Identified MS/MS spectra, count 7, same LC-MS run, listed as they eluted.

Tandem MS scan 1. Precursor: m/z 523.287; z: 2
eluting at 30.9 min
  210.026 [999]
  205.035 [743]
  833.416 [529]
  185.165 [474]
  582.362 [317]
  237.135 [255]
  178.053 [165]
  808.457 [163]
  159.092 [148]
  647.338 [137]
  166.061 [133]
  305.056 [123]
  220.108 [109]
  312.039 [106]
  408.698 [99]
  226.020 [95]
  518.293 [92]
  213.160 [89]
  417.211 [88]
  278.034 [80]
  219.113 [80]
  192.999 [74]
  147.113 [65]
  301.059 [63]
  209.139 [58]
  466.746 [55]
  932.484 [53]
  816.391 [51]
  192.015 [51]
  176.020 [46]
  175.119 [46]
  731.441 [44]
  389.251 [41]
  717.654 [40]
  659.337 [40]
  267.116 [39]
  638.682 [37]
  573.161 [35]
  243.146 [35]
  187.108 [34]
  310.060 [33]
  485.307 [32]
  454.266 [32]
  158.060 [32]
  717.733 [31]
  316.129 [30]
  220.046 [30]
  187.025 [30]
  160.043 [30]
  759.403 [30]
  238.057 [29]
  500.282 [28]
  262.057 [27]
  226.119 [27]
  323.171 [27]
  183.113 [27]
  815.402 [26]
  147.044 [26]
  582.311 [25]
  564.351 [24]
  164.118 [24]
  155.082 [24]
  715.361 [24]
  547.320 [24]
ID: LVWEENKK (99%)
Intensity explained: 30%
Organism: Mus musculus
Marked peaks:
833.416	y6
185.165	a2
159.092	imm(W)
647.338	y5
408.698	y6-NH3++
518.293	y4
213.160	b2
417.211	y6++
147.113	y1
466.746	y7++
932.484	y7
816.391	y6-NH3
389.251	y3
500.282	y4-H2O
815.402	y6-H2O

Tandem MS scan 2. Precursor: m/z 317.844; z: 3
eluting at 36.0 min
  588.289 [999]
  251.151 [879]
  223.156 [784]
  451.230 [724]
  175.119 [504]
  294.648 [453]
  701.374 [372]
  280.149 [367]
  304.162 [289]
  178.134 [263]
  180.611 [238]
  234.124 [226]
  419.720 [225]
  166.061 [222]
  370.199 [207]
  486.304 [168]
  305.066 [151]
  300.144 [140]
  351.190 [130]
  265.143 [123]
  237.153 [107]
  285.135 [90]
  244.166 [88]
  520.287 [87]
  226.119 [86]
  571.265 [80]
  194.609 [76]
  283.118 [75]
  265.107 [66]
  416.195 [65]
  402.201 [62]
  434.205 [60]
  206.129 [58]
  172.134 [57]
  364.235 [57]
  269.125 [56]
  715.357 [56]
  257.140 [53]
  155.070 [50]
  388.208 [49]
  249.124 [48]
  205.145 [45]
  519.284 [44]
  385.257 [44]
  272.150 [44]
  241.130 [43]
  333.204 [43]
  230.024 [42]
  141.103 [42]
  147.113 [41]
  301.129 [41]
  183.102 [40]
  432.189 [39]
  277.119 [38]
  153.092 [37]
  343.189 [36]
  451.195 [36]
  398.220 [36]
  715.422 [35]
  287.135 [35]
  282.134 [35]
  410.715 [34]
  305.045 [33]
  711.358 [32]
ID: LHLHFER (99%)
Intensity explained: 65%
Organism: Mus musculus
Marked peaks:
588.289	y4
251.151	b2
223.156	a2
451.230	y3
175.119	y1
294.648	y4++
701.374	y5
280.149	y6+++
304.162	y2
419.720	y6++
351.190	y5++
285.135	HF internal
226.119	y3++
571.265	y4-NH3
434.205	y3-NH3
364.235	b3
257.140	HF-CO internal
388.208	HLH internal
249.124	FE-CO internal
277.119	FE internal
398.220	LHF internal
287.135	y2-NH3
410.715	y6-H2O++

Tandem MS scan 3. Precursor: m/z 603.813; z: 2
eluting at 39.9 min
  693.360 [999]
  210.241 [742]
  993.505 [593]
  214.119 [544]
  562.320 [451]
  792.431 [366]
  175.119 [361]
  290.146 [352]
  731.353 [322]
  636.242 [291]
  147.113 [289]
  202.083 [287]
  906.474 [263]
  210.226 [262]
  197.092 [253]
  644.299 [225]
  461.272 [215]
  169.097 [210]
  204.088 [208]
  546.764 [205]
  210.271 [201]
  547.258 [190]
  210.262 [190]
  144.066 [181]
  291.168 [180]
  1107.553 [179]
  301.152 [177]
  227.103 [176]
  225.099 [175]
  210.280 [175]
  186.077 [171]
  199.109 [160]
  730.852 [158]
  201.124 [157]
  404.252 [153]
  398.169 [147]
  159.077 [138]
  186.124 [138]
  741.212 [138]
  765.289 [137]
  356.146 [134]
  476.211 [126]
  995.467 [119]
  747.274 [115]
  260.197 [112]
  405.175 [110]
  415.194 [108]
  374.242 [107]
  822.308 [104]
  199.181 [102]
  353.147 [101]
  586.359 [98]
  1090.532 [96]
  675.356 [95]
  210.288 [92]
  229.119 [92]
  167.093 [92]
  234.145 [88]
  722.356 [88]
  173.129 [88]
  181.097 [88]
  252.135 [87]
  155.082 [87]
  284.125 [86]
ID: VNSNVMTSNLK (99%)
Intensity explained: 40%
Organism: Mus musculus
Marked peaks:
693.360	y6
993.505	y9
214.119	b2
562.320	y5
792.431	y7
147.113	y1
906.474	y8
197.092	b2-NH3
461.272	y4
1107.553	y10
301.152	b3
398.169	b4-NH3
186.124	a2
260.197	y2
415.194	b4
374.242	y3
1090.532	y10-NH3
675.356	y6-H2O
284.125	b3-NH3

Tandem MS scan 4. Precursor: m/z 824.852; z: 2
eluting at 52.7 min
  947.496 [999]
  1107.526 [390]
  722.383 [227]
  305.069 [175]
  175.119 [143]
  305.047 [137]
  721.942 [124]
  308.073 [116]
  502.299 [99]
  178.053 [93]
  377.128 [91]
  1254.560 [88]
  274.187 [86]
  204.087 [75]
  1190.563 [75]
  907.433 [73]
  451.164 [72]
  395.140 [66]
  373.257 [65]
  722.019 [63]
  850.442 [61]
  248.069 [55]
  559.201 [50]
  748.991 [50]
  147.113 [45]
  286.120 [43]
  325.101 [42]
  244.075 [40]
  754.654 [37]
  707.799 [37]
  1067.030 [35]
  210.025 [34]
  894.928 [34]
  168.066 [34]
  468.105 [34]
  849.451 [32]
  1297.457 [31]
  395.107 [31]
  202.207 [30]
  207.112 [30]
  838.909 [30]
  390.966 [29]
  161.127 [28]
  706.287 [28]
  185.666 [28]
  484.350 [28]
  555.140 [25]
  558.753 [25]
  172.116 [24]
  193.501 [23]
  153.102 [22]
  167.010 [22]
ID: FSC[Carbamidomethyl]M[Oxidation]C[Carbamidomethyl]PQGYEVVR (99%)
Intensity explained: 62%
Organism: Mus musculus
Marked peaks:
947.496	y8
1107.526	y9
722.383	y6
175.119	y1
308.073	C[Carbamidomethyl]M[Oxidation] internal
502.299	y4
377.128	b3-H2O
1254.560	y10
274.187	y2
1190.563	y10-CH4SO
395.140	b3
373.257	y3
850.442	y7
248.069	SC[Carbamidomethyl] internal
707.799	y11++
468.105	C[Carbamidomethyl]M[Oxidation]C[Carbamidomethyl] internal
395.107	SC[Carbamidomethyl]M[Oxidation] internal
207.112	a2
555.140	SC[Carbamidomethyl]M[Oxidation]C[Carbamidomethyl] internal

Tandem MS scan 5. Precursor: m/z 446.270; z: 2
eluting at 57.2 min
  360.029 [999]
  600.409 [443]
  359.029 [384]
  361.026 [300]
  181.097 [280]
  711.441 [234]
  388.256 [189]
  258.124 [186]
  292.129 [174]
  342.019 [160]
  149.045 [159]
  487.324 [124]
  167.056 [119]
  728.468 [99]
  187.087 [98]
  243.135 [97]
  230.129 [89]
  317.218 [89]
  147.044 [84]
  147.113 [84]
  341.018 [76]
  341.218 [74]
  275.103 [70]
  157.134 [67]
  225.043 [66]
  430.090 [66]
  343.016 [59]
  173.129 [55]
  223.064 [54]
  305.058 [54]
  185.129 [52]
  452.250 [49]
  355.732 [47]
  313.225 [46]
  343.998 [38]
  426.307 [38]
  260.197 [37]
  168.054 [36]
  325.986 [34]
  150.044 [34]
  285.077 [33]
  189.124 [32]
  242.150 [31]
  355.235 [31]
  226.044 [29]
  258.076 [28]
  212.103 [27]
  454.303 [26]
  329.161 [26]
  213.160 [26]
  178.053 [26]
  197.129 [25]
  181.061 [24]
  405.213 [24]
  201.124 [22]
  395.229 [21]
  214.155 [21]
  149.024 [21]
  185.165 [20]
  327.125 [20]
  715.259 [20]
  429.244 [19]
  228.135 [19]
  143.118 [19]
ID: YQLVAGIK (99%)
Intensity explained: 28%
Organism: Mus musculus
Marked peaks:
600.409	y6
711.441	y7-NH3
388.256	y4
292.129	b2
487.324	y5
728.468	y7
317.218	y3
147.113	y1
341.218	QLV internal
275.103	b2-NH3
260.197	y2
242.150	AGI internal
405.213	b3
228.135	VAG internal

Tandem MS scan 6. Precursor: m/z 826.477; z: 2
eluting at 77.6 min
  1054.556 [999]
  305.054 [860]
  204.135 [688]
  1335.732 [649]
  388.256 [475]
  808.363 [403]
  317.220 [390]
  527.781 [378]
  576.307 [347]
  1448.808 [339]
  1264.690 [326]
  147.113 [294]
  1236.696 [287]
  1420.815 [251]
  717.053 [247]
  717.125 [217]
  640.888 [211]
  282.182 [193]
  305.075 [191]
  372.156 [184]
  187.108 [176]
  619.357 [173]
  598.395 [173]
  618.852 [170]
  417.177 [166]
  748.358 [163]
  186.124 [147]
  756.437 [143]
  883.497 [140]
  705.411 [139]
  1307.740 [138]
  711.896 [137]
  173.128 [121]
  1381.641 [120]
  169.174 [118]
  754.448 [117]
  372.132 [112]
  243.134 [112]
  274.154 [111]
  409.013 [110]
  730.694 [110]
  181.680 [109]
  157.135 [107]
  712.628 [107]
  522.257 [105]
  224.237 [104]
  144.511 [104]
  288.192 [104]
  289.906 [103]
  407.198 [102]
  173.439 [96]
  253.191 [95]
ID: IEEIRLEGNPIALGK (99%)
Intensity explained: 58%
Organism: Mus musculus
Marked peaks:
1054.556	b9
204.135	y2
1335.732	b12
388.256	y4
317.220	y3
527.781	b9++
576.307	b10++
1448.808	b13
1264.690	b11
147.113	y1
1236.696	a11
1420.815	a13
640.888	y12++
282.182	PIA internal
187.108	y2-NH3
598.395	y6
186.124	y2-H2O
883.497	b7
705.411	y13++
1307.740	a12
754.448	b6
243.134	b2

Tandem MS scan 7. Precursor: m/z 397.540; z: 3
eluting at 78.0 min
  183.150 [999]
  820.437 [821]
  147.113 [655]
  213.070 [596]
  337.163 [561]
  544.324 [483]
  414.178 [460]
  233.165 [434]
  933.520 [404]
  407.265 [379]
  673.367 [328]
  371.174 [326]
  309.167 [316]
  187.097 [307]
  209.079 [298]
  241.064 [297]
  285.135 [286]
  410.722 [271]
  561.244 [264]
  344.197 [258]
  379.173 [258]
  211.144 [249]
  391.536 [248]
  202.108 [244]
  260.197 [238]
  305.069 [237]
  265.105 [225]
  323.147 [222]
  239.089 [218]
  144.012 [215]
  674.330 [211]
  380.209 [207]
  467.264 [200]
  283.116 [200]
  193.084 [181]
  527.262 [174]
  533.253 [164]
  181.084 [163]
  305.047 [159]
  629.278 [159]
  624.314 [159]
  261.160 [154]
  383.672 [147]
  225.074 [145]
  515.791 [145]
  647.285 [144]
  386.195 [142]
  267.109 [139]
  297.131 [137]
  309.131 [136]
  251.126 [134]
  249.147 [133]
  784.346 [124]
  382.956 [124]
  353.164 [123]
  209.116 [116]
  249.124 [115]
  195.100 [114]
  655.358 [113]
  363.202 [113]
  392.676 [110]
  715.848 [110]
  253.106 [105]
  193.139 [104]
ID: C[Carbamidomethyl]PLFEHFLK (99%)
Intensity explained: 42%
Organism: Mus musculus
Marked peaks:
820.437	y6
147.113	y1
544.324	y4
414.178	FEH internal
933.520	y7
407.265	y3
673.367	y5
371.174	b3
410.722	y6++
561.244	FEHF internal
344.197	y8+++
391.536	prec-H2O+++
260.197	y2
467.264	y7++
527.262	LFEH internal
629.278	b5-H2O
624.314	PLFEH internal
383.672	b6-H2O++
515.791	y8++
647.285	b5
784.346	b6
353.164	b3-H2O
655.358	y5-H2O
392.676	b6++

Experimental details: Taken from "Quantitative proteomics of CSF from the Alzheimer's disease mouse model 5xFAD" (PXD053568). Organism(s): Mus musculus. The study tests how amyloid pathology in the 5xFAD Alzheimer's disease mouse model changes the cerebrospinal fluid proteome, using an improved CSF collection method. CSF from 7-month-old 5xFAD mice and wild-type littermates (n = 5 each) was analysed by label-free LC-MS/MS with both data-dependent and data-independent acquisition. Sample details: material: cerebrospinal fluid. Digestion of the proteins employed trypsin. Tandem mass spectra were obtained on Q Exactive HF by means of HCD fragmentation.